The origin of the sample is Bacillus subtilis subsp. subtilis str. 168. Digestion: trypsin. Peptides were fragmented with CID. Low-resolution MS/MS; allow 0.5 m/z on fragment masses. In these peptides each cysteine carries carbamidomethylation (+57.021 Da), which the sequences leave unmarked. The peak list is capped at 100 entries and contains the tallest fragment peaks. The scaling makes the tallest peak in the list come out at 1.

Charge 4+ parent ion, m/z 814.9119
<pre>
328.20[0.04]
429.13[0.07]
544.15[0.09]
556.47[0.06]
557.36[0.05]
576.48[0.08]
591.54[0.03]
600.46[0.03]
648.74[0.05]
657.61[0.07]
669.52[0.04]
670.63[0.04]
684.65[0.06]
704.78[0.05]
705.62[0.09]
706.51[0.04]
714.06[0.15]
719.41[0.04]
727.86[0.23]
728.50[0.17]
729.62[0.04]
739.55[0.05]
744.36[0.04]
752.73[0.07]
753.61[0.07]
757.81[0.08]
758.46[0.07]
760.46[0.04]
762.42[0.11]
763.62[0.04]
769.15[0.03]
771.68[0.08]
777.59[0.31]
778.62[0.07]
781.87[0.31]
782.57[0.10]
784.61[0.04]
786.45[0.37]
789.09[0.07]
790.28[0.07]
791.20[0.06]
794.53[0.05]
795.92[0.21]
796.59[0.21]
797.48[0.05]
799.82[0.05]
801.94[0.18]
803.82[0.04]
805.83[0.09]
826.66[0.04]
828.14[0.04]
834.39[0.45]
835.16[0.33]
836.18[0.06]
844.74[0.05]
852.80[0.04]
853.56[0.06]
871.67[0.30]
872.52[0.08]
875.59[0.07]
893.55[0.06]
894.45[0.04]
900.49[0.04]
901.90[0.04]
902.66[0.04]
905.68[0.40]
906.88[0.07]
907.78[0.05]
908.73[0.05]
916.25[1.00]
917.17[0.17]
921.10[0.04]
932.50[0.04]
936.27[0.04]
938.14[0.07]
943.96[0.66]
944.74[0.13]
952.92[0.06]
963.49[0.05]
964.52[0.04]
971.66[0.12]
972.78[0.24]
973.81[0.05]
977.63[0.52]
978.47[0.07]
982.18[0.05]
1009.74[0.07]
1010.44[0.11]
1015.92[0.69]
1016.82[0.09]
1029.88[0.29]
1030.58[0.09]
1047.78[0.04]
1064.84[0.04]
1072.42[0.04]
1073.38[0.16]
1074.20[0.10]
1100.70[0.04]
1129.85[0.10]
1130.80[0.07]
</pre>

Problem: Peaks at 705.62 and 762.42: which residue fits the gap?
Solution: Observed difference: 56.80. Matching residue: glycine (G). Residue mass: 57.02.

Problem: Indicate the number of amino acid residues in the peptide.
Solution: Residue count: 29.

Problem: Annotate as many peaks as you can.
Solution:
m/z 916.25: y16^2
m/z 1015.92: y27^3
m/z 943.96: y25^3
m/z 977.63: y26^3
m/z 834.39: y15^2
m/z 786.45: b14-18^2
m/z 777.59: y14^2
m/z 871.67: y23^3
m/z 1029.88: y18^2
m/z 972.78: y17^2
m/z 727.86: y13^2
m/z 1073.38: y19^2
m/z 714.06: b13^2
m/z 762.42: y7
m/z 1129.85: y20^2
m/z 544.15: b5
m/z 705.62: y6
m/z 875.59: y8
m/z 429.13: b4
m/z 758.46: b7
m/z 763.62: y7 13C
m/z 706.51: y6 13C
m/z 328.20: b3

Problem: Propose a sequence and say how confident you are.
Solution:
- DPDTDTLLKLSNLYNVSTDYLLGKDEVSK - confident, 99%

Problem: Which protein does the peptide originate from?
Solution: HTH-type transcriptional regulator ImmR (immR, P96631), residues 41 to 69.

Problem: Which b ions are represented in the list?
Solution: b3, b4, b5, b7 and b13.

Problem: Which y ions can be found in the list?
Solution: y6, y7, y8, y13, y14, y15, y16, y17, y18, y19, y20, y23, y25, y26 and y27.